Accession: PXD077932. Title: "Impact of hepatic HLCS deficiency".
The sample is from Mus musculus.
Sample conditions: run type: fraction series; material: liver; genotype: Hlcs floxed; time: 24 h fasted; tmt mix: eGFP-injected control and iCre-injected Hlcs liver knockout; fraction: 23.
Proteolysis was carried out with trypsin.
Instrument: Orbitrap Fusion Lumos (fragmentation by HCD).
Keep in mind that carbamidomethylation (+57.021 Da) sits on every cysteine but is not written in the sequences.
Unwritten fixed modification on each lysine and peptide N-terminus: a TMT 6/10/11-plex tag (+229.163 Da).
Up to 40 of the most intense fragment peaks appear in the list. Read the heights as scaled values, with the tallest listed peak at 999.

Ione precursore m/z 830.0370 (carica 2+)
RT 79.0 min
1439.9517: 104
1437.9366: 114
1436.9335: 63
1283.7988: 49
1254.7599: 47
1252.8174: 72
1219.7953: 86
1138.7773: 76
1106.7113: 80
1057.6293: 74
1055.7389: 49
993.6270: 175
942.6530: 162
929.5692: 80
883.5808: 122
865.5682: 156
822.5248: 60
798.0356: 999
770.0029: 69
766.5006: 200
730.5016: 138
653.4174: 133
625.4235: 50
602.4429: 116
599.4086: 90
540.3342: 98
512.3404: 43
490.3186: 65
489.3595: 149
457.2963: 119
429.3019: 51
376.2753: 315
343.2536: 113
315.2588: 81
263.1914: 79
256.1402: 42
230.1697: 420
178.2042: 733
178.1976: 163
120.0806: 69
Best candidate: LNM(+15.99)ILVQILK [99%]
Modified residues: oxidation on M3; Formula: C71[13C]8H141N15[15N]2O18S; Calculated mass: 1658.0570 Da; Mass error: +1.5 ppm; Bonds covered: 8 of 9; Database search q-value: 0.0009; Protein match: Exportin-1 (Xpo1, Q6P5F9); Location: 130-139; Species: Mus musculus
Ions assigned:
* 798.0356 = p-64(2+)
* 230.1697 = whole tag
* 376.2753 = y1
* 766.5006 = b5-64
* 993.6270 = b7-64
* 942.6530 = y6
* 865.5682 = b6-64
* 489.3595 = y2
* 730.5016 = y4
* 653.4174 = b4-64
* 457.2963 = b2
* 602.4429 = y3
* 343.2536 = b1
* 540.3342 = b3-64
* 1219.7953 = b9-64
* 315.2588 = a1
* 1106.7113 = b8-64
* 929.5692 = b6
* 1138.7773 = y8-64
* 1057.6293 = b7
* 1252.8174 = y9-64
* 429.3019 = a2
* 1283.7988 = b9
* 1055.7389 = y7